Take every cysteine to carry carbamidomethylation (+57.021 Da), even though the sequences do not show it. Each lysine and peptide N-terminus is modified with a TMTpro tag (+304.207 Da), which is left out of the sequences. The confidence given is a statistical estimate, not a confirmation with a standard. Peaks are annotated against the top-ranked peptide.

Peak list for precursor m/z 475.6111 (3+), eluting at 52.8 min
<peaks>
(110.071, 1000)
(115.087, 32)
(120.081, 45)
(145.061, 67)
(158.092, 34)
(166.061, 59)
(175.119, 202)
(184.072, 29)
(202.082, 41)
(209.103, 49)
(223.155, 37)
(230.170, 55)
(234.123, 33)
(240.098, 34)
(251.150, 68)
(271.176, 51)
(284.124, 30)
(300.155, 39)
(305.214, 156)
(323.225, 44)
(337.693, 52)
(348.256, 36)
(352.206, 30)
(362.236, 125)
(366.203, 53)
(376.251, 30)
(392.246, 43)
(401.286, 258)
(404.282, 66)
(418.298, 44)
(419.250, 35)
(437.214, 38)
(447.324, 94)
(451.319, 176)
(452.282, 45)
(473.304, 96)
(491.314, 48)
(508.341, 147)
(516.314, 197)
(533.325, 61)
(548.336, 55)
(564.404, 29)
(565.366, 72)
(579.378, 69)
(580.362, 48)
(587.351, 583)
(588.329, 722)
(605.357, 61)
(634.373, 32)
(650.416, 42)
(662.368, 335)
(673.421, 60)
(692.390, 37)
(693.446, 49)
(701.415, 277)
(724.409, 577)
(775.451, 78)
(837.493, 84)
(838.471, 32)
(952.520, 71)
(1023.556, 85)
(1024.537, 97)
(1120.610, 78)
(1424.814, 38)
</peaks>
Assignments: 175.12 y1, 401.29 y3, 516.31 y4, 587.35 y5, 724.41 y6, 837.49 y7, 419.25 y7^2, 952.52 y8, 1023.56 y9, 473.30 b2, 588.33 b3, 701.42 b4, 838.47 b5, 1024.54 b7, 158.09 y1-NH3, 271.18 y2-NH3, 673.42 a4, 1424.81 parent, 209.10 internal HA, 223.16 internal LH-CO, 251.15 internal LH, 300.16 internal ADL, 437.21 internal ADLH, 110.07 imm(H), 305.21 whole tag
Possible identities:
1. PADLHADLLR (99%)
Molecular formula: C57[13C]7H106N16[15N]2O18 | Theoretical neutral mass: 1423.8108 Da | Mass error: +0.5 ppm | Matched intensity: 66% | Backbone bonds with an ion: 8 of 9 | Species: Rattus norvegicus | Measured neutral mass: 1423.811 Da | Specificity: one end was not made by the enzyme | Order taken from the database: none

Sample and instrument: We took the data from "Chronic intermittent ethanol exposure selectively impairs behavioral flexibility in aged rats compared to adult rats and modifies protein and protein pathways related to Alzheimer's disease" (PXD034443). Derived from Rattus norvegicus. The sample: material: hippocampus; time: aged (70 weeks old at start); tmt mix: ethanol gavage and water gavage rats; fraction: 23. Proteolysis was carried out with trypsin. Source instrument: Q Exactive HF.